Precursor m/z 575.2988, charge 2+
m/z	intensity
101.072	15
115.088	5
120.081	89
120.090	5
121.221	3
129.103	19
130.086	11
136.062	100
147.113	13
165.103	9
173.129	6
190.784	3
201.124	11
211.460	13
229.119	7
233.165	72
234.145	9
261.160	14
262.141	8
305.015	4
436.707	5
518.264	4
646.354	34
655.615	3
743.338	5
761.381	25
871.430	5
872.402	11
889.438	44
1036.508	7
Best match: LFQDVREDK
Est. probability: 0.99
Other contenders: none
Modifications: none; Share of listed intensity explained: 64%; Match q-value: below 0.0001; Protein match: Uncharacterized zinc protease YmxG (ymxG, Q04805); Position in protein: 269-277; Stretches of unproven order: V5-E7
Assignments:
- 101.07: imm(Q)
- 120.08: imm(F)
- 129.10: y1-H2O
- 130.09: y1-NH3
- 147.11: y1
- 233.17: a2
- 261.16: b2
- 262.14: y2
- 436.71: y7-NH3^2
- 646.35: y5
- 761.38: y6
- 871.43: b7-NH3
- 889.44: y7
- 1036.51: y8

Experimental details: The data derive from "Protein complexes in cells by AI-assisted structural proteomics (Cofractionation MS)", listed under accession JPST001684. The sample comes from Bacillus subtilis subsp. subtilis str. 168. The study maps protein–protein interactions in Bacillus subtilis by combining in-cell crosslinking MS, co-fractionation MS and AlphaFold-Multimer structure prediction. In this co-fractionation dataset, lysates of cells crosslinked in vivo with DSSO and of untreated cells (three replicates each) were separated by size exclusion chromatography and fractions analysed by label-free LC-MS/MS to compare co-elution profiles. Recorded for this sample: strain: 168. Digestion: trypsin. Mass spectrometer used: Q Exactive.